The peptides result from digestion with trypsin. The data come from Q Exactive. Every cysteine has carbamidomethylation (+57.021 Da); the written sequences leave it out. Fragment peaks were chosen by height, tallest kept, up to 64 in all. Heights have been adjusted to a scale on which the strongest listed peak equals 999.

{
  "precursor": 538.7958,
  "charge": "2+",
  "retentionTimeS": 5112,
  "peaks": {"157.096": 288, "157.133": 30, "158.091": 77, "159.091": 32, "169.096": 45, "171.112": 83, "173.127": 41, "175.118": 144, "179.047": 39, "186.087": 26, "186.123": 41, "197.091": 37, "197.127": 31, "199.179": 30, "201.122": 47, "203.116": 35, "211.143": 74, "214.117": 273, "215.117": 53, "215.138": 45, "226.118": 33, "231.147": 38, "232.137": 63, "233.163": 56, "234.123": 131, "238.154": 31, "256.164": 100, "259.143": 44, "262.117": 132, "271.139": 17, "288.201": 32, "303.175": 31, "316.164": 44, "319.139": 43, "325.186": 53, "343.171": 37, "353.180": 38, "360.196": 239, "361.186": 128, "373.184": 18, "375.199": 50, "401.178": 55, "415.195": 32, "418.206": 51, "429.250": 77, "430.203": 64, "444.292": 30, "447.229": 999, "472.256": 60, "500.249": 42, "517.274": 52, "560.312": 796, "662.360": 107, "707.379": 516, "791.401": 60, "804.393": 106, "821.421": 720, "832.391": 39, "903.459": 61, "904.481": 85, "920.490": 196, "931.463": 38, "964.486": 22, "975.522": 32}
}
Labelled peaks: {"175.118": "y1", "232.137": "y2", "303.175": "y3", "360.196": "y4", "447.229": "y5", "560.312": "y6", "707.379": "y7", "821.421": "y8", "920.490": "y9", "157.096": "b2", "256.164": "b3", "517.274": "b5", "158.091": "y1-NH3", "343.171": "y4-NH3", "430.203": "y5-NH3", "804.393": "y8-NH3", "903.459": "y9-NH3", "238.154": "b3-H2O", "353.180": "b4-NH3", "500.249": "b5-NH3", "173.127": "internal IS-CO", "186.087": "internal GAG", "186.123": "internal VN-CO", "201.122": "internal IS", "214.117": "internal VN", "234.123": "internal NF-CO", "262.117": "internal NF", "361.186": "internal VNF", "375.199": "internal NFI"}
Plausible peptides:
  GVVNFISGAGR [firm]
Chemical formula: C47H77N15O14
Theoretical neutral mass: 1075.5774 Da
Cleavages seen: 9 of 10
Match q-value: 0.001
Observed mass: 1075.577 Da
Order not shown by the fragments: G1-V2